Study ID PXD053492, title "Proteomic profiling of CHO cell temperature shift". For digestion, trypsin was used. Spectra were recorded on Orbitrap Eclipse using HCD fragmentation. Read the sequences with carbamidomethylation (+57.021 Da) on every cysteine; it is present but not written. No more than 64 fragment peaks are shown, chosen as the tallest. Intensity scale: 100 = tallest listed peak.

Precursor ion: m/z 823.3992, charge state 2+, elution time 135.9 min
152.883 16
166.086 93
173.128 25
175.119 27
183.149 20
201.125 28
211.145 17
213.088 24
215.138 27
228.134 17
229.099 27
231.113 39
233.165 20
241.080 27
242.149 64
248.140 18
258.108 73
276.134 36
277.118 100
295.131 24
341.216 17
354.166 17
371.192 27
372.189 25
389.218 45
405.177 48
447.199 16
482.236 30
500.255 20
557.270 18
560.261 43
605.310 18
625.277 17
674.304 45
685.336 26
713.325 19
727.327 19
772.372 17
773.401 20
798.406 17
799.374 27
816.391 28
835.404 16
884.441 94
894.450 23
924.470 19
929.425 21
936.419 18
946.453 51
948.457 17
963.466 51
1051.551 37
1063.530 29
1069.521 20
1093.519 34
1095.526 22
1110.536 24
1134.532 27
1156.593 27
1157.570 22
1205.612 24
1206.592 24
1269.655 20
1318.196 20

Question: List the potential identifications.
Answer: {"QFLQGQNFFLQEF": "99%"}

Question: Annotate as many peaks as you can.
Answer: 166.086 [y1], 248.140 [a2], 276.134 [b2], 277.118 [y2-H2O], 295.131 [y2], 371.192 [internal LQE], 372.189 [b3-NH3], 389.218 [b3], 405.177 [y3-H2O], 447.199 [internal GQNF], 500.255 [b4-NH3], 557.270 [b5-NH3], 685.336 [b6-NH3], 799.374 [b7-NH3], 963.466 [b8], 1093.519 [b9-NH3], 1110.536 [b9], 1205.612 [b10-H2O], 1206.592 [b10-NH3]

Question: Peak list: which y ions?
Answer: y1 and y2.